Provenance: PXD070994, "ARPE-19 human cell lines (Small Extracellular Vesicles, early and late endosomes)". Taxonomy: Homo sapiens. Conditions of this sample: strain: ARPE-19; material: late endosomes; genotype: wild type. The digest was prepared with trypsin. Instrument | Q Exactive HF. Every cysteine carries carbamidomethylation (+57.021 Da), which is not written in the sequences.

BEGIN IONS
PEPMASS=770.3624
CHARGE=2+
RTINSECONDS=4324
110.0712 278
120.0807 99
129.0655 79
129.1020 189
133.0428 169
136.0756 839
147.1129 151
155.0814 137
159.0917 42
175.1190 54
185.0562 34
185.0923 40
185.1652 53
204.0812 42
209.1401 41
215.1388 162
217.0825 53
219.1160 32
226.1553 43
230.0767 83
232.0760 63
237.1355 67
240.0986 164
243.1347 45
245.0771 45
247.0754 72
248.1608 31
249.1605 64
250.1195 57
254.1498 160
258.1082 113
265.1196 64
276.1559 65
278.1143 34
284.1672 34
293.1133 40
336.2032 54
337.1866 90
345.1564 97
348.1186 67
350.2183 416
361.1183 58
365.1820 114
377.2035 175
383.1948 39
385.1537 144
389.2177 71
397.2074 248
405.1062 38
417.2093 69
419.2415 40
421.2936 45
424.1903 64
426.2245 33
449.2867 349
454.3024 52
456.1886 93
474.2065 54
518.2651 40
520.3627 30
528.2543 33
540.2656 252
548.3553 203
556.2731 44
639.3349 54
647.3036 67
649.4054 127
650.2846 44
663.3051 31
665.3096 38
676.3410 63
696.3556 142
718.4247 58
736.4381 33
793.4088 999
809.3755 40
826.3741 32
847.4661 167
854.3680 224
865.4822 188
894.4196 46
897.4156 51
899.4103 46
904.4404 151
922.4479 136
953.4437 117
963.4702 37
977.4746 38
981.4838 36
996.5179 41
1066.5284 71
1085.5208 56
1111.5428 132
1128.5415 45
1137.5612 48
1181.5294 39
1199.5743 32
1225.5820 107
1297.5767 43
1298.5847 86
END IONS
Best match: EICALVGFCDEVK [fairly high, 90%]
PTMs: only the fixed ones
Calculated mass: 1538.7109 Da
Precursor mass error: -0.4 ppm
Intensity explained: 16%
Bond coverage: 7 of 12
Observed mass: 1538.710 Da
Explained peaks:
- y1, 147.1129
- y5, 650.2846
- y7, 854.3680
- y8, 953.4437
- y9, 1066.5284
- y10, 1137.5612
- y11, 1297.5767
- b2, 243.1347
- b4, 474.2065
- y1-H2O, 129.1020
- b3-H2O, 385.1537
- b4-H2O, 456.1886
- a2, 215.1388
- Imm-F, 120.0807
- Imm-C(cam), 133.0428
Likely interfering peptide: YIM(+15.99)VPSGNM(+15.99)GVFDPTEIHNR, 3+, precursor 770.36. Ions: y1 175.1190, b3 424.1903, y3 426.2245, y8 981.4838, y9 1128.5415, b11 1181.5294